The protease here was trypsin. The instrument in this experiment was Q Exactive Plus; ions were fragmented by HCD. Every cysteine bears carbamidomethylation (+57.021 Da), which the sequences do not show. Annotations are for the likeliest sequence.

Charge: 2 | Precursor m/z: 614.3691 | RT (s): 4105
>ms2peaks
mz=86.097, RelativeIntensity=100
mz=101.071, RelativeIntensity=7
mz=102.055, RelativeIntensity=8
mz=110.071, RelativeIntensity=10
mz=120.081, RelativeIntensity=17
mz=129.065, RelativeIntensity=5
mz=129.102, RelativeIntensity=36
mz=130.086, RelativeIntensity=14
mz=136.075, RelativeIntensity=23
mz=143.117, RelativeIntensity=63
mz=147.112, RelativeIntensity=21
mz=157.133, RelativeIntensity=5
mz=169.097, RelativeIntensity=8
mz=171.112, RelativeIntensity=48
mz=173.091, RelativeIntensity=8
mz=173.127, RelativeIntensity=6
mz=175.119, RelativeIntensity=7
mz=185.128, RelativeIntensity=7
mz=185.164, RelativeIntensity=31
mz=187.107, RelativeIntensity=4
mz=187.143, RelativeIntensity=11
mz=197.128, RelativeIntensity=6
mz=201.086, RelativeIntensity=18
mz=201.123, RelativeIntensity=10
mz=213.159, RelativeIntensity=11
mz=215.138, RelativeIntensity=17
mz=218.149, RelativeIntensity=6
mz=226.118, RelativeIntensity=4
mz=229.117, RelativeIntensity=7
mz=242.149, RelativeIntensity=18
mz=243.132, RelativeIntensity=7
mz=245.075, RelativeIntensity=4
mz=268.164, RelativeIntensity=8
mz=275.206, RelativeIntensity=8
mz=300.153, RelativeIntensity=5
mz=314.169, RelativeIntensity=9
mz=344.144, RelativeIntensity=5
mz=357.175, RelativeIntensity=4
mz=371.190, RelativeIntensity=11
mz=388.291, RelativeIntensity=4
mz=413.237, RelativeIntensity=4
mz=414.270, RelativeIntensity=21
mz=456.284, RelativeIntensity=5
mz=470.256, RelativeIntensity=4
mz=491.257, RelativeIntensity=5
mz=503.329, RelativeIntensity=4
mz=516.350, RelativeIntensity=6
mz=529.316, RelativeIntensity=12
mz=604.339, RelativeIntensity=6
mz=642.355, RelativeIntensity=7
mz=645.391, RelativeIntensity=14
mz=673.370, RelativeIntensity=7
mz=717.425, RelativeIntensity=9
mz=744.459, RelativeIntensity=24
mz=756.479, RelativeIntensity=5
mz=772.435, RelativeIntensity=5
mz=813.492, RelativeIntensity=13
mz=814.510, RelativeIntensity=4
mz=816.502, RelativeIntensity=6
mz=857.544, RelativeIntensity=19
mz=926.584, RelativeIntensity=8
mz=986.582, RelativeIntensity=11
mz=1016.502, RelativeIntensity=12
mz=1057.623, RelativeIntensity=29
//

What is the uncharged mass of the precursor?
1226.724 Da, from (m/z − 1.00728) × 2.

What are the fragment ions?
147.112 (y1 +K), 388.291 (y3 +KL), 516.350 (y4 +Q), 744.459 (y6 +DI), 986.582 (y8 +LE), 242.149 (b2 +QL), 129.102 (y1-H2O), 130.086 (y1-NH3), 101.071 (a1), 357.175 (int(DIQ)), 86.097 (imm. L/I), 102.055 (imm. E)

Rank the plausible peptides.
QLLEDIQKLK (confidence 85%); alternatively QLELDIQKLK (confidence 10%)
The order of two neighbouring residues is in doubt.

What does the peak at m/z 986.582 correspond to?
The signal at m/z 986.582 corresponds to y8, namely the last 8 residues (LEDIQKLK), charge 1+.